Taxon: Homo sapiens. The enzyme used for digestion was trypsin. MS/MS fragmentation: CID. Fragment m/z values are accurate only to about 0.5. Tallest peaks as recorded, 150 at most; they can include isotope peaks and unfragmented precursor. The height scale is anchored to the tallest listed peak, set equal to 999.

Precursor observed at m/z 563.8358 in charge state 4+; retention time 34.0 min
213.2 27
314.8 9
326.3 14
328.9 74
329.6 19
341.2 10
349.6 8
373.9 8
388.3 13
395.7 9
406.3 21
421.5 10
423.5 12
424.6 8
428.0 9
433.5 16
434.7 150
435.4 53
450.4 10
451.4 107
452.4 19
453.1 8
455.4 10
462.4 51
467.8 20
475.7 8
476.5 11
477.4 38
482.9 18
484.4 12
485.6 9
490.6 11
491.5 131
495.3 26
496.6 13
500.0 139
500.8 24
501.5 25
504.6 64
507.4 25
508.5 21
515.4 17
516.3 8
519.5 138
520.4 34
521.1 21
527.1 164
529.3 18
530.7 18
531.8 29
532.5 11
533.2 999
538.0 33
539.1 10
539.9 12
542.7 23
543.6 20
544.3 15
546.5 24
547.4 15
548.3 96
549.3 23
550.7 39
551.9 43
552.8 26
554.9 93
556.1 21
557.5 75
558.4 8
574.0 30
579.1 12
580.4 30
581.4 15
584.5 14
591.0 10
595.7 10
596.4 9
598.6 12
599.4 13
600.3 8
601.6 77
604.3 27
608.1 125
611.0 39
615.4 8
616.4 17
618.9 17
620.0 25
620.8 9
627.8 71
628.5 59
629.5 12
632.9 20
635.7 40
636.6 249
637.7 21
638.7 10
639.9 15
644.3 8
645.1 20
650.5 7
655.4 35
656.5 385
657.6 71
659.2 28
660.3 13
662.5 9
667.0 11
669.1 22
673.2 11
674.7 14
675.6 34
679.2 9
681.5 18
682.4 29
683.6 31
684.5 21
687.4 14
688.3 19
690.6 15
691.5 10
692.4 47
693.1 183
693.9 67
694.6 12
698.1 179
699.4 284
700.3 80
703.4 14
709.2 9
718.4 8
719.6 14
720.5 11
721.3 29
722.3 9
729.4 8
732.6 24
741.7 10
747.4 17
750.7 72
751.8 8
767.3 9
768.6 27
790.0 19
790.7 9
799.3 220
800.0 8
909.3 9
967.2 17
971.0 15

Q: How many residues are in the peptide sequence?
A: Its length is 12 residues.

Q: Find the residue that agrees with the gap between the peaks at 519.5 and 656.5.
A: Observed difference: 137.0. Matching residue: histidine (H). Residue mass: 137.1.

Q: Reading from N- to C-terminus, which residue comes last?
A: K, that is, lysine.

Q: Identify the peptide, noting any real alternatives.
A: (tmtpro)-TLHPDLGTDK(tmtpro)DK(tmtpro)
Est. probability: 0.99

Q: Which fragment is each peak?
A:
m/z 533.2: y9+++
m/z 656.5: b3
m/z 636.6: y6++
m/z 799.3: y9++
m/z 693.1: y7++
m/z 434.7: b5++
m/z 500.0: y3++
m/z 519.5: b2
m/z 491.5: b6++ or a2
m/z 608.1: y5++
m/z 451.4: y1
m/z 750.7: y8++
m/z 657.6: b3 isotope
m/z 520.4: b2 isotope
m/z 406.3: b1
m/z 452.4: y1 isotope

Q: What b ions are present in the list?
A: b1, b2, b3 and b5.

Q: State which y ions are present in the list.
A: y1, y3, y5, y6, y7, y8 and y9.

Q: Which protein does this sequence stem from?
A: L-lactate dehydrogenase A chain (LDHA, P00338), residues 213 to 224.

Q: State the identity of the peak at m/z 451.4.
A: That's y1 at m/z 451.4, in other words the last residue (K), charge 1+.